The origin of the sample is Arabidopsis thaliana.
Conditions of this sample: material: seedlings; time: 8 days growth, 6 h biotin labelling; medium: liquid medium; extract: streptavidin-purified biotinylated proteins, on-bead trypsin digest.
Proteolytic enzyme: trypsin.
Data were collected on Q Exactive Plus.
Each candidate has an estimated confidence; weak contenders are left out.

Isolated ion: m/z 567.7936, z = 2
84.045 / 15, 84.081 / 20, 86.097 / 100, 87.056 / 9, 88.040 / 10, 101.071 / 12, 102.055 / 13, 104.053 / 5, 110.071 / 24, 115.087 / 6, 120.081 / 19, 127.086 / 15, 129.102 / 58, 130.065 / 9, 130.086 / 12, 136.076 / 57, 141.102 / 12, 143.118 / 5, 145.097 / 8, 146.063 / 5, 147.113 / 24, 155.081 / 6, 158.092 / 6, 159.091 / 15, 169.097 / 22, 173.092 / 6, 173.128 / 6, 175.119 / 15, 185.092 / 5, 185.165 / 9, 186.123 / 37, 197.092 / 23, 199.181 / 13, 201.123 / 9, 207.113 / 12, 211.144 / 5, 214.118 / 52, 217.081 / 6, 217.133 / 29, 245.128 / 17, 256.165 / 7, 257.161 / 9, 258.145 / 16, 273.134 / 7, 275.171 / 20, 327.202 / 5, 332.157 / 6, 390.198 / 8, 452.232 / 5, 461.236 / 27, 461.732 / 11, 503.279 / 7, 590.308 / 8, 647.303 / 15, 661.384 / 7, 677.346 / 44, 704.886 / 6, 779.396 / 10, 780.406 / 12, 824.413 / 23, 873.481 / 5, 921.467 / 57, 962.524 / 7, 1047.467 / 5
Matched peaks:
86.10	imm. L/I
129.10	y1-H2O
921.47	y8
214.12	b2
677.35	y6
186.12	a2
217.13	int. PF-CO
461.24	y8 2+
147.11	y1
824.41	y7
197.09	b2-NH3
84.08	imm. K-NH3
275.17	y2
120.08	imm. F
245.13	int. PF
258.15	y2-NH3
84.05	imm. Q-NH3
647.30	int. PFSSLD
101.07	imm. Q
130.09	y1-NH3
88.04	imm. D
257.16	y2-H2O
87.06	imm. N
201.12	int. SL
590.31	y5
390.20	y3
503.28	y4
173.13	int. SL-CO
332.16	int. PFS
452.23	y8-H2O 2+
Leading candidate: VNPFSSLDQK, probability 99%
Molecular formula: C50H79N13O17; Calculated monoisotopic mass: 1133.5717 Da; Error: +0.8 ppm